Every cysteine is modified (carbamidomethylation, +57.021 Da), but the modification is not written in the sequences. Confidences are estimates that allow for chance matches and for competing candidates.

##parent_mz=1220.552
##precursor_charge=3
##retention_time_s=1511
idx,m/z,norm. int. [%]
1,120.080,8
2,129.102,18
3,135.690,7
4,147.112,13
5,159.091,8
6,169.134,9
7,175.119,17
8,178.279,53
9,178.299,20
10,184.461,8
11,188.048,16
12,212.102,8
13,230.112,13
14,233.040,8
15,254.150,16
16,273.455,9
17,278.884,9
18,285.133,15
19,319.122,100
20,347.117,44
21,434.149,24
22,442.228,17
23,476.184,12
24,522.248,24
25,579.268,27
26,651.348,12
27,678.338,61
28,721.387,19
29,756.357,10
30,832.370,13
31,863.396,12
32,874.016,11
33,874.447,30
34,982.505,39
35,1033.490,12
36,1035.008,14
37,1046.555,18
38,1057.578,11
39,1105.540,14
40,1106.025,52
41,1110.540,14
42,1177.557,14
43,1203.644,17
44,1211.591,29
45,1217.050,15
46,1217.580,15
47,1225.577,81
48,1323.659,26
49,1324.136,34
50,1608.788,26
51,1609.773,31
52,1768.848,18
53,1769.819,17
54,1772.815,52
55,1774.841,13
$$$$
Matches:
1) CWSSDTYNPVPGVMHGVPSSNNYQGGFGTTLMAK	fairly confident
PTMs: only the fixed ones | Chemical formula: C159H235N43O51S3 | Monoisotopic mass: 3658.6279 Da | Explained intensity: 44% | Bond coverage: 10 of 33 | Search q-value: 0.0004 | Protein: 3-hydroxyisobutyrate dehydrogenase, mitochondrial (Hibadh, Q99L13) | Residues: 250-283 | Protein's organism: Mus musculus | Residues whose order the peaks leave open: C1-W2, S4-N8, P9-V10, P11-M14, H15-V17, P18-Y23, G25-F27, G28-A33
Peak assignments:
319.12 a2
1225.58 y24++
1772.82 y17
347.12 b2
982.51 y10
579.27 internal-PGVMHG
1323.66 y26++
522.25 internal-PGVMH
434.15 b3
721.39 y7
129.10 y1-H2O
254.15 internal-VPG
1217.05 y24-NH3++
1110.54 y11
147.11 y1
1033.49 y20++
159.09 Imm-W
120.08 Imm-F

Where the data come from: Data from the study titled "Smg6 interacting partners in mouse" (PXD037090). Biological source: Mus musculus. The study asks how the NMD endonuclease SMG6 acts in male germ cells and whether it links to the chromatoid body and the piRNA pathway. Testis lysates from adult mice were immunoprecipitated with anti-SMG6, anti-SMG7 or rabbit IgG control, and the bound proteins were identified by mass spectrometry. Recorded for this sample: material: chromatoid body from testis; genotype: Smg6 germ-cell conditional knockout (Ngn3-Cre); extract: DDX4 immunoprecipitation (chromatoid body isolation). The proteins had been digested by trypsin. Acquisition: HCD on LTQ Orbitrap Elite.